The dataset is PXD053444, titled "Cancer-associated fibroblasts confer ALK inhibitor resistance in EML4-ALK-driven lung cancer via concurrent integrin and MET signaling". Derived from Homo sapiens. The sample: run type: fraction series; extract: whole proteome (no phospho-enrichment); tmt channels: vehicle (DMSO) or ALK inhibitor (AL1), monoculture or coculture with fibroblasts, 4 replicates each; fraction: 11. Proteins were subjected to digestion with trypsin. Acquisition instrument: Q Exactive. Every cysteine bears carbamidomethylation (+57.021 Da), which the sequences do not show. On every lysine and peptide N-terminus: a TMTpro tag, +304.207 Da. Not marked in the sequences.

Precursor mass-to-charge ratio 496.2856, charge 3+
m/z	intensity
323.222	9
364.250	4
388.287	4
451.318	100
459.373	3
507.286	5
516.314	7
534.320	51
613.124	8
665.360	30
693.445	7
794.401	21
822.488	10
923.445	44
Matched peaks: [(451.318, "y1+ +K"), (693.445, "y3+ +EL"), (822.488, "y4+ +E"), (534.320, "b2+ +QT"), (665.360, "b3+ +M"), (794.401, "b4+ +E"), (923.445, "b5+ +E"), (516.314, "b2-H2O+")]
ID: QTMEELK
Match probability: 99%
Next best: n/a
Theoretical neutral mass: 1485.8358 Da
Error: -0.6 ppm
Intensity explained: 89%
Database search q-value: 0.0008
From protein: Hepatocyte growth factor-regulated tyrosine kinase substrate (HGS, O14964)
Position in protein: 87-93
Organism: Homo sapiens
Order taken from the database: Q1-T2